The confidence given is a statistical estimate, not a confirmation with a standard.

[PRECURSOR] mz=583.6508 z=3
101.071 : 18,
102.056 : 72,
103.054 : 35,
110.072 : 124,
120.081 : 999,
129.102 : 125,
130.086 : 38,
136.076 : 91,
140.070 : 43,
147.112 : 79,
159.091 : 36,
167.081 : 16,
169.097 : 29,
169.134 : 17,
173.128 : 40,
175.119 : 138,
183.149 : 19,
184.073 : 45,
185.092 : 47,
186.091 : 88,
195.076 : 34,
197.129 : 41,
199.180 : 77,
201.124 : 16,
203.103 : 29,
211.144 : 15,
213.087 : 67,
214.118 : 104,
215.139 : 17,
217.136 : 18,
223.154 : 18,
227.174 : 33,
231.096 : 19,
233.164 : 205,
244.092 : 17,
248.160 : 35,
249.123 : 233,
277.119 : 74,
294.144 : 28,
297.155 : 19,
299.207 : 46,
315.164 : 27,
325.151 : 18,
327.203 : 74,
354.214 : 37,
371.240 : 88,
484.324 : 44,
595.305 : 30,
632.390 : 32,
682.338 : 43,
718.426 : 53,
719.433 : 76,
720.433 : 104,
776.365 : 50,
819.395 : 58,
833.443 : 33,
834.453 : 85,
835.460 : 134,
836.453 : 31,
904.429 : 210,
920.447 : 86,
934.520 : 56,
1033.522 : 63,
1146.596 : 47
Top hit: FEGGVIIITHSAEFTK
Confidence in the match: 90%
Formula: C81H125N19O24
Monoisotopic mass: 1747.9145 Da
Intensity explained: 52%
Backbone bonds with an ion: 9 of 15
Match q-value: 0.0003
Protein match: Elongation factor 3 (NCU07922, Q7S9Z6)
Taxon: Neurospora crassa
Residues the ladder does not order: F1-E2, G3-I6, A12-F14
Peaks accounted for: y1 +K = 147.112; y2 +T = 248.160; y5 +AEF = 595.305; y6 +S = 682.338; y7 +H = 819.395; y8 +T = 920.447; y9 +I = 1033.522; y10 +I = 1146.596; b2 +FE = 277.119; y1-18 = 129.102; y1-17 = 130.086; a2 = 249.123; int(IT-18) = 197.129; int(II-28) = 199.180; int(GGV) = 214.118; int(IT) = 215.139; int(II) = 227.174; int(EGG) = 244.092; int(GGVI) = 327.203; Imm-E = 102.056; Imm-H = 110.072; Imm-F = 120.081

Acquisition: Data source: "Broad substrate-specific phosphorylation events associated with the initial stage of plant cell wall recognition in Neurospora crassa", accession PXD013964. Sampled organism(s): Neurospora crassa. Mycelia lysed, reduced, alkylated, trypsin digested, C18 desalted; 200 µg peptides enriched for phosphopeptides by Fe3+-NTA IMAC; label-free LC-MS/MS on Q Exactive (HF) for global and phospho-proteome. The protein sample was treated with trypsin for digestion.